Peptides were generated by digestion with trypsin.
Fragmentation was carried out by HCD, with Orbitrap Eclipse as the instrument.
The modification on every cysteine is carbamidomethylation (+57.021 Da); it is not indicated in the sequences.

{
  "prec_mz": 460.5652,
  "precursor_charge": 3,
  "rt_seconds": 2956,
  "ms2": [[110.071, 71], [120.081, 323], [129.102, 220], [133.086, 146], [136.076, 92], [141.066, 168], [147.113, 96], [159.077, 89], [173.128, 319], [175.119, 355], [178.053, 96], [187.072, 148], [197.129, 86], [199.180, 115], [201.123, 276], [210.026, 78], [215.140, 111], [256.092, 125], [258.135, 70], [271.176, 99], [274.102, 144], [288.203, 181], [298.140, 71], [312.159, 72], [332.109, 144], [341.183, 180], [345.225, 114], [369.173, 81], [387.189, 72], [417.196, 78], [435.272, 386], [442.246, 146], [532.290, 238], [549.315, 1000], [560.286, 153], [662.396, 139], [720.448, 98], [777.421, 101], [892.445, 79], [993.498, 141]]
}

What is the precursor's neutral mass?
Subtract 1.00728 from the m/z and multiply the result by 3: 1378.674 Da.

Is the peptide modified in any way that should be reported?
No reportable modification.

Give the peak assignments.
immonium F = 120.081, a2 = 159.077, SL-28 internal = 173.128, y1 = 175.119, b2 = 187.072, LT-18 internal = 197.129, SL internal = 201.123, LT internal = 215.140, b3-18 = 256.092, y2-17 = 271.176, b3 = 274.102, y2 = 288.203, TDD internal = 332.109, b4-18 = 369.173, b4 = 387.189, DSLT internal = 417.196, y3 = 435.272, y4-17 = 532.290, y4 = 549.315, y5 = 662.396, y6 = 777.421, y7 = 892.445, y8 = 993.498

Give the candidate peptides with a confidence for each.
ADSLTDDINFLR (confidence 99%)

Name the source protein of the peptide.
Keratin, type II cytoskeletal 6A (Krt6a, P50446), residues 277 to 288.

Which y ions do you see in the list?
y1, y2, y3, y4, y5, y6, y7 and y8.

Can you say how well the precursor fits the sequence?
Calculated m/z: 460.5649; error: +0.7 ppm.

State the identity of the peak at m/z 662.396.
What appears at m/z 662.396 is y5, namely the last 5 residues (INFLR), charge 1+.